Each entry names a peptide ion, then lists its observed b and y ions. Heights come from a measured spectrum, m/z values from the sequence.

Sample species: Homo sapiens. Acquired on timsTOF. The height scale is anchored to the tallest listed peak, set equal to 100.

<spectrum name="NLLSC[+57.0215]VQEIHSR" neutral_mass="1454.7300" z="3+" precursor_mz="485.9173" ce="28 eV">
<mz_array>228.13 341.22 385.20 399.21 512.29 514.75 558.27 641.32 641.34 769.40 868.46 1028.49 1115.53</mz_array>
<intensity_array>60 68 90 100 99 94 68 71 48 61 36 46 19</intensity_array>
<ann>"b2" "b3" "y6++" "y3" "y4" "y8++" "y9++" "b11++" "y5" "y6" "y7" "y8" "y9"</ann>
</spectrum>

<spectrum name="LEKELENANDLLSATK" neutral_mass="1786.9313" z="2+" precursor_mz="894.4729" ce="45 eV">
<mz_array>319.20 371.23 406.23 500.27 519.31 613.36 632.40 742.40 747.42 856.44 861.47 927.48 932.50 1041.52 1046.55 1175.59 1269.63 1288.67 1417.72 1469.75 1545.81</mz_array>
<intensity_array>39 88 100 72 54 64 18 42 38 64 8 20 25 42 26 19 27 35 20 38 44</intensity_array>
<ann>"y3" "b3" "y4" "b4" "y5" "b5" "y6" "b6" "y7" "b7" "y8" "b8" "y9" "b9" "y10" "y11" "b11" "y12" "y13" "b13" "y14"</ann>
</spectrum>

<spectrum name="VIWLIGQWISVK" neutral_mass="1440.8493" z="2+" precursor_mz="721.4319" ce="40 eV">
<mz_array>333.21 399.24 632.38 817.46 930.54 1043.62 1229.70</mz_array>
<intensity_array>100 70 90 46 25 34 54</intensity_array>
<ann>"y3" "b3" "y5" "y7" "y8" "y9" "y10"</ann>
</spectrum>

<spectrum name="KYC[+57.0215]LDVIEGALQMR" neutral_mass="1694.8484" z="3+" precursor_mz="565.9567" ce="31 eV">
<mz_array>274.15 434.22 547.30 565.28 618.34 675.36 680.31 779.38 804.40 892.46 917.49</mz_array>
<intensity_array>60 52 68 56 57 37 100 43 54 39 32</intensity_array>
<ann>"y4++" "y3" "y4" "b4" "y5" "y6" "b5" "b6" "y7" "b7" "y8"</ann>
</spectrum>

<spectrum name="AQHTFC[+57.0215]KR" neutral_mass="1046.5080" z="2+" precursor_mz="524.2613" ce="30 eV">
<mz_array>337.16 463.24 610.31 711.36 745.31 848.42</mz_array>
<intensity_array>71 70 67 80 34 100</intensity_array>
<ann>"b3" "y3" "y4" "y5" "b6" "y6"</ann>
</spectrum>

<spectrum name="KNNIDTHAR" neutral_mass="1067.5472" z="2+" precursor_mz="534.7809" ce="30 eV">
<mz_array>470.27 484.26 585.30 599.29 712.37 826.42 940.46</mz_array>
<intensity_array>38 100 58 59 32 20 76</intensity_array>
<ann>"b4" "y4" "b5" "y5" "y6" "y7" "y8"</ann>
</spectrum>